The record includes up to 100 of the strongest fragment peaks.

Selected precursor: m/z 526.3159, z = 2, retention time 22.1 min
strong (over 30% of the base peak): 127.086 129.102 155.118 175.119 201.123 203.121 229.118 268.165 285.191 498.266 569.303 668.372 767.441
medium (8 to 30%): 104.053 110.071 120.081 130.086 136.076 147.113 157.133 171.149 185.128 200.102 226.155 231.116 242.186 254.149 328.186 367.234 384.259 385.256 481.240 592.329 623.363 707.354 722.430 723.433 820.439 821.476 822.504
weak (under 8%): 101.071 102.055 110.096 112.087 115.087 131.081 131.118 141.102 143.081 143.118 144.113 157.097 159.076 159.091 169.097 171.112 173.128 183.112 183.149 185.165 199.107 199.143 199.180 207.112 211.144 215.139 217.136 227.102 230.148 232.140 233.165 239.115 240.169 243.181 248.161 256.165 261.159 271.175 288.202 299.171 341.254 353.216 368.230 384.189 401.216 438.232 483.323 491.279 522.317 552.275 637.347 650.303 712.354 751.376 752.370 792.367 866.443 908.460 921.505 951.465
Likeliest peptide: IK[Carbamyl]VVAPPER
Confidence: 0.75
Runners-up: [Carbamyl]-IKVVAPPER, probability 0.10
These differ only in where the modification sits.
Marked peaks (best match):
immonium E 102.055
immonium R-NH3 112.087
y1 175.119
b4-H2O++ 233.165
b2-NH3 268.165
b2 285.191
b3-NH3 367.234
y3-NH3 384.189
b3 384.259
y3 401.216
y4-NH3 481.240
y4 498.266
y5-NH3 552.275
y5 569.303
y6 668.372
y7 767.441
y8-NH3 921.505

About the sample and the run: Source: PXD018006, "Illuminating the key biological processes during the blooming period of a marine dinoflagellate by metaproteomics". Origin (species): Prorocentrum donghaiense. The sample: material: cells (field phytoplankton); setting: coastal sea, dinoflagellate bloom area; extract: tryptic peptides, high-pH reversed-phase fraction. Peptides were produced with trypsin as the protease. Fragmentation by HCD; spectra measured on Q Exactive HF.